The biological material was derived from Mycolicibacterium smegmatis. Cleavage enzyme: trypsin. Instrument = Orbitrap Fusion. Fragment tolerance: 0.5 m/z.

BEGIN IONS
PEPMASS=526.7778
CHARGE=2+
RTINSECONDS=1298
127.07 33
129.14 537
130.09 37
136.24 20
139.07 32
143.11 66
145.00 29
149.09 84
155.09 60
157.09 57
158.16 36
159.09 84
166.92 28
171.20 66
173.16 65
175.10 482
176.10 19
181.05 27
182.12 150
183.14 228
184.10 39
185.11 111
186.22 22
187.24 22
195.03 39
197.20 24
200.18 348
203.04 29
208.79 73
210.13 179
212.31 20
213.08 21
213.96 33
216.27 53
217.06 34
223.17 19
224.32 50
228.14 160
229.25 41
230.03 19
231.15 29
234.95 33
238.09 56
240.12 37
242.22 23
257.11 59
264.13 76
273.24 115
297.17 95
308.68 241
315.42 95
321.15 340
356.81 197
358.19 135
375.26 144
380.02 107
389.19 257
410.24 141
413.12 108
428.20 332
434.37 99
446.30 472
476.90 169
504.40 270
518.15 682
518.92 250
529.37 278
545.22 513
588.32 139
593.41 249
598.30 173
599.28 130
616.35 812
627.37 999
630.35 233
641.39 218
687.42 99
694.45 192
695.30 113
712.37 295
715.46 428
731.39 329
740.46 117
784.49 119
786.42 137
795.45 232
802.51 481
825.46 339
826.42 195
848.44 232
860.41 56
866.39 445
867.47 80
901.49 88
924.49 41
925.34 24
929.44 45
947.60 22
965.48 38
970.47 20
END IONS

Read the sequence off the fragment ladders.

Precursor record: m/z 526.7778 | charge 2+ | neutral mass 1051.541 Da.

y ladder from the C-terminus, baseline water + proton = 19.018:
y1 175.10: +156.08 = R
y3 389.19: +214.09 = a gap that could be D + V, or L/I + T
y4 504.40: +115.21 = D
y5 641.39: +136.99 = H
y6 712.37: +70.98 = A
y7 825.46: +113.09 = L/I
y8 924.49: +99.03 = V
Difference between MH+ and the last y ion: 128.06 = K/Q

Result: (K/Q)VLAHD{214.09}R, incomplete where a mass is shown. Read L as L or I.

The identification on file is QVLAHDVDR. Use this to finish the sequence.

214.09: VD, 214.095 by calculation
Whole peptide: calculated 1051.541 Da, measured 1051.541.

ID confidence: near certain, 99%
Marked peaks:
m/z 157.09: y1-H2O
m/z 175.10: y1
m/z 200.18: a2
m/z 210.13: b2-H2O
m/z 228.14: b2
m/z 321.15: y5^2
m/z 356.81: y6^2
m/z 389.19: y3
m/z 504.40: y4
m/z 518.15: parent-H2O^2
m/z 641.39: y5
m/z 712.37: y6
m/z 825.46: y7
m/z 826.42: y7 13C
m/z 860.41: b8-H2O
m/z 924.49: y8
m/z 925.34: y8 13C